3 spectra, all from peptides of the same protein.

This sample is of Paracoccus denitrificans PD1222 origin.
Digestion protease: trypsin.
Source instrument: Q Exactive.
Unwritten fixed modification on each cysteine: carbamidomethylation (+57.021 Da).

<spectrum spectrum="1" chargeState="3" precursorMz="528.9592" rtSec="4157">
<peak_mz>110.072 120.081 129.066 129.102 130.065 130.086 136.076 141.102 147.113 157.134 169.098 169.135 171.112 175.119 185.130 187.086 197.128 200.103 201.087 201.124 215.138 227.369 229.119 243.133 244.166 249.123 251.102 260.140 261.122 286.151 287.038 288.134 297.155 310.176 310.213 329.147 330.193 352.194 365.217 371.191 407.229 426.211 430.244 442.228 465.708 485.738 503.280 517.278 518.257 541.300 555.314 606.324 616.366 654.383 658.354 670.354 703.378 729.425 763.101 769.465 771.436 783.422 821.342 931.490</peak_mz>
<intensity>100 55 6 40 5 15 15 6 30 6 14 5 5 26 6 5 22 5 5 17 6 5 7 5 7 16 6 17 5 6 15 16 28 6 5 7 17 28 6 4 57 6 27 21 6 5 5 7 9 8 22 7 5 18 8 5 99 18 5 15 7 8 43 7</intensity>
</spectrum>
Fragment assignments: {"129.102": "y1-H2O+", "130.086": "y1-NH3+", "136.076": "imm. Y", "147.113": "y1+", "157.134": "a2+", "185.130": "b2+", "200.103": "internal AGA", "297.155": "internal PAQ", "310.176": "y2+", "329.147": "internal AGAE", "352.194": "y6++", "371.191": "internal GAEL", "407.229": "y3+", "442.228": "b5+", "517.278": "y4-H2O+", "518.257": "y4-NH3+", "555.314": "b6+", "606.324": "y5+", "654.383": "b7+", "703.378": "y6+", "783.422": "b8+", "931.490": "y8+"}
Best candidate: LAGAELVEVPAQPYK 0.99

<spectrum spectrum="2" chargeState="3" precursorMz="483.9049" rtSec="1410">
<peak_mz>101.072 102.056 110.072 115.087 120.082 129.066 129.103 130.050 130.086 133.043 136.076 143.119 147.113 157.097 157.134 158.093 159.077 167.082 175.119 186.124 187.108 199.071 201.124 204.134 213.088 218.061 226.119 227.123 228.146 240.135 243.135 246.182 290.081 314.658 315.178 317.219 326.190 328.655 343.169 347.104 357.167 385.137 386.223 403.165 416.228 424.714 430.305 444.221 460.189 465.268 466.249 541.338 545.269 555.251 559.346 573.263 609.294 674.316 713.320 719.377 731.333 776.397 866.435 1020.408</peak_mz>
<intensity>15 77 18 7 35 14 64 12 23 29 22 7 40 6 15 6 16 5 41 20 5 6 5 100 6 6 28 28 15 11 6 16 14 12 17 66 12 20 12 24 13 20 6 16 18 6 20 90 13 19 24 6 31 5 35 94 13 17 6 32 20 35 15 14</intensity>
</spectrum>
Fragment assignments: {"102.056": "imm. E", "129.103": "y1-H2O+", "130.086": "y1-NH3+", "133.043": "imm. C(cam)", "147.113": "y1+", "158.093": "b3++", "159.077": "internal AS", "186.124": "y2-H2O+", "187.108": "y2-NH3+", "204.134": "y2+", "218.061": "internal GC", "228.146": "b2+", "243.135": "internal EI", "290.081": "internal CE", "315.178": "b3+", "317.219": "y3+", "328.655": "b6-H2O++", "347.104": "internal GCE", "357.167": "b7-H2O++", "403.165": "internal CEI", "416.228": "a4+", "430.305": "y4+", "444.221": "b4+", "460.189": "internal GCEI", "541.338": "y5-H2O+", "545.269": "a5+", "555.251": "b5-H2O+", "559.346": "y5+", "573.263": "b5+", "674.316": "b6+", "713.320": "b7-H2O+", "719.377": "y6+", "731.333": "b7+", "776.397": "y7+", "1020.408": "b9+"}
Best candidate: RASEETGCEILGK 0.99

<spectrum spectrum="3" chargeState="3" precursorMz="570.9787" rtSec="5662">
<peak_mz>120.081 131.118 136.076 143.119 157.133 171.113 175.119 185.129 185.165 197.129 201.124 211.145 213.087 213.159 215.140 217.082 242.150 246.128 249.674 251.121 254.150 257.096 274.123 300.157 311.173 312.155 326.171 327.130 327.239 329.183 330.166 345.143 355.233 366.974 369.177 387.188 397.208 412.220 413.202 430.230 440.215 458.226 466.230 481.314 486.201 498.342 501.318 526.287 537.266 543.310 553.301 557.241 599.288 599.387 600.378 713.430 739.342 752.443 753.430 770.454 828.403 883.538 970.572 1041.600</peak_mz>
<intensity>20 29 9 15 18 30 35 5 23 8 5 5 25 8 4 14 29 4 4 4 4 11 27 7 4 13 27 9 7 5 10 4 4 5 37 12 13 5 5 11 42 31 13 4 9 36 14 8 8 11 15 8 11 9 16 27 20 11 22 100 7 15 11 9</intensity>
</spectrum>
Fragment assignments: {"175.119": "y1+", "242.150": "internal AIG", "246.128": "a2+", "249.674": "y4++", "274.123": "b2+", "300.157": "internal DLA", "326.171": "internal PDL", "329.183": "internal SAIG", "387.188": "internal DLAS", "397.208": "internal PDLA", "481.314": "y4-NH3+", "486.201": "b4+", "498.342": "y4+", "599.288": "b5+", "599.387": "y5+", "713.430": "y6+", "739.342": "b7-H2O+", "752.443": "y7-H2O+", "753.430": "y7-NH3+", "770.454": "y7+", "828.403": "b8+", "883.538": "y8+", "1041.600": "y10+"}
Best candidate: ICPDLASAIGNTPLIR 0.99

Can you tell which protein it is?
Pyridoxal-5'-phosphate-dependent enzyme, beta subunit (Pden_3861, A1B8T3).

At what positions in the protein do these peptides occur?
ICPDLASAIGNTPLIR (3-18), RASEETGCEILGK (21-33), LAGAELVEVPAQPYK (108-122).

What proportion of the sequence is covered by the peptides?
Of 343 residues, they cover 44 (13%).